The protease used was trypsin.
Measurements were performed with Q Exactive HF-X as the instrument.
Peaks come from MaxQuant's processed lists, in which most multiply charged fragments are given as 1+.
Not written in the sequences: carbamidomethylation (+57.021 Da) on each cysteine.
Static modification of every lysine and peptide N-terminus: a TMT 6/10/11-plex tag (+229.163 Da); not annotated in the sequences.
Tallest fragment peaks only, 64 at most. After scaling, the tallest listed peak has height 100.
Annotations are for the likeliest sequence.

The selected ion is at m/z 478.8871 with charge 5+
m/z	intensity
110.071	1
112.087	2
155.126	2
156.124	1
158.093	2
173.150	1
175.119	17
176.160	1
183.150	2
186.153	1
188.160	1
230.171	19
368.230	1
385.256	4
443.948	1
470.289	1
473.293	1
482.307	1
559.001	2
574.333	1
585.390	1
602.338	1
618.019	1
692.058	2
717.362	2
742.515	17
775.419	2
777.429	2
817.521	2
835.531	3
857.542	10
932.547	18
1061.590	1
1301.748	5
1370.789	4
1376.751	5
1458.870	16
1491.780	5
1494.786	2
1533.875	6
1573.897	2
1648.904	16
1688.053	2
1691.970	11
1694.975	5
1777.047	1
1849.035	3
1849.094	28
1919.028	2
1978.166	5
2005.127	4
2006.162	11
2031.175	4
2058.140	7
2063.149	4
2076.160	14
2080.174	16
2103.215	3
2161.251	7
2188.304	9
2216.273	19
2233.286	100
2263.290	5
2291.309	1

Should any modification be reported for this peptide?
No, nothing to report.

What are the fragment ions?
y1 175.12 | y3 385.26 | y4 742.52 | y5 857.54 | y7 3+ 443.95 | y8 1458.87 | y9 1573.90 | b3 817.52 | b4 932.55 | b5 1061.59 | b7 1533.88 | b8 1648.90 | b9 2006.16 | b10 2103.22 | y1-NH3 158.09 | y3-NH3 368.23 | a9 1978.17 | int KED 602.34 | int DEKD 717.36 | imm R-NH3 112.09 | intact tag 230.17

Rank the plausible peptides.
TKEDEKDDKPIR
Confidence in the match: very strong, 99%
Also possible: none in contention

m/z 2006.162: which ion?
Peak m/z 2006.162 -> b9: the first 9 residues (TKEDEKDDK), charge 1+.

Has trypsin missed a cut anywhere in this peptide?
After K2 and K6; 2 in total.